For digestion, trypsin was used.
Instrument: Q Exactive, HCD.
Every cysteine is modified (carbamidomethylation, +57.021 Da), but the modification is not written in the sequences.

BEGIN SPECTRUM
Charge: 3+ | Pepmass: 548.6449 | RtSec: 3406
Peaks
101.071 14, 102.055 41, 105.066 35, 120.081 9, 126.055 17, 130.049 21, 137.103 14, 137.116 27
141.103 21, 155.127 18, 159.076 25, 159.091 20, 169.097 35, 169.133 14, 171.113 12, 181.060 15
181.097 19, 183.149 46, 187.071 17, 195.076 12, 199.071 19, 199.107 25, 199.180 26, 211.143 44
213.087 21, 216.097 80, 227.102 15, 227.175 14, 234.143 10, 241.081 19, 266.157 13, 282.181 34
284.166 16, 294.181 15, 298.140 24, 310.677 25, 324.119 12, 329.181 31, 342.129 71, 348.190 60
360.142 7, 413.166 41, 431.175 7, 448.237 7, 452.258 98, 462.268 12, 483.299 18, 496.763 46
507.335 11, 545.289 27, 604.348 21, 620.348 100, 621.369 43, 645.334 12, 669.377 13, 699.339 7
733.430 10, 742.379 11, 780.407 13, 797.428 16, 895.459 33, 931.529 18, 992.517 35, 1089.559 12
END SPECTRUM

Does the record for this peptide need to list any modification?
Yes; a heavy SILAC label on R14.

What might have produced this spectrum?
SQLILPPPVHVDYR[+10.0083] (confident, 99%)

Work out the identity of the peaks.
101.07 -> imm Q, 199.07 -> b2-NH3, 216.10 -> b2, 294.18 -> internal-PPV, 329.18 -> b3, 348.19 -> y2, 448.24 -> y7^2, 496.76 -> y8^2, 545.29 -> y9^2, 645.33 -> internal-PPVHVD, 699.34 -> y5, 780.41 -> y6-H2O, 895.46 -> y7, 992.52 -> y8, 1089.56 -> y9